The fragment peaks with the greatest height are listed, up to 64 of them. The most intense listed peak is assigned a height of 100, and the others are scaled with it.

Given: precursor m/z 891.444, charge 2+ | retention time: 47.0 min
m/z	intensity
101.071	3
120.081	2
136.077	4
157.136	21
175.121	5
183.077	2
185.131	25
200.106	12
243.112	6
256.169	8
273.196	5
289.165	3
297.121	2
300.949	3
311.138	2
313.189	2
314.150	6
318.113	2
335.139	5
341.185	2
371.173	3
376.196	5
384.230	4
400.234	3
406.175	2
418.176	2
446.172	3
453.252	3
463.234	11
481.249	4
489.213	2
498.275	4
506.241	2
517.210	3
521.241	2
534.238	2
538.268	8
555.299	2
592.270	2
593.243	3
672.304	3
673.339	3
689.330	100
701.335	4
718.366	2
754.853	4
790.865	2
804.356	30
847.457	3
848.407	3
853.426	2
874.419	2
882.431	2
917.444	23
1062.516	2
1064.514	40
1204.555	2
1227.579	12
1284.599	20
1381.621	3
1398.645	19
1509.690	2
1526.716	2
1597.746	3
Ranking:
1. AIAQNGYFLDPESSNR (0.99)
Mods: none; Calculated mass: 1780.8380 Da; Cleavages seen: 14 of 15; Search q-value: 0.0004; Protein match: D-alanine--D-alanine ligase (ddl, A0A9Q3SWR8); Observed mass: 1780.873 Da
Peak identities: 101.071 imm(Q) | 120.081 imm(F) | 136.077 imm(Y) | 157.136 a2 | 175.121 y1 | 185.131 b2 | 200.106 internal AQ | 243.112 internal QN | 256.169 b3 | 289.165 y2 | 313.189 internal IAQ | 314.150 internal AQN | 335.139 internal NGY | 371.173 internal AQNG | 376.196 y3 | 384.230 b4 | 463.234 y4 | 481.249 b5-NH3 | 498.275 b5 | 538.268 b6-NH3 | 555.299 b6 | 592.270 y5 | 672.304 y6-NH3 | 689.330 y6 | 701.335 b7-NH3 | 718.366 b7 | 754.853 y13-H2O^2 | 790.865 y14-NH3^2 | 804.356 y7 | 848.407 b8-NH3 | 882.431 parent-H2O^2 | 917.444 y8 | 1064.514 y9 | 1227.579 y10 | 1284.599 y11 | 1381.621 y12-NH3 | 1398.645 y12 | 1509.690 y13-NH3 | 1526.716 y13 | 1597.746 y14

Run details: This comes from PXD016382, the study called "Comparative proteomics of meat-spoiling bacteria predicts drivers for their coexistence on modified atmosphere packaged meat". Sample conditions: material: bacterial cells; medium: meat simulation medium; time: exponential growth phase. Peptides were produced with trypsin as the protease. Data were collected with HCD fragmentation on Q Exactive HF-X.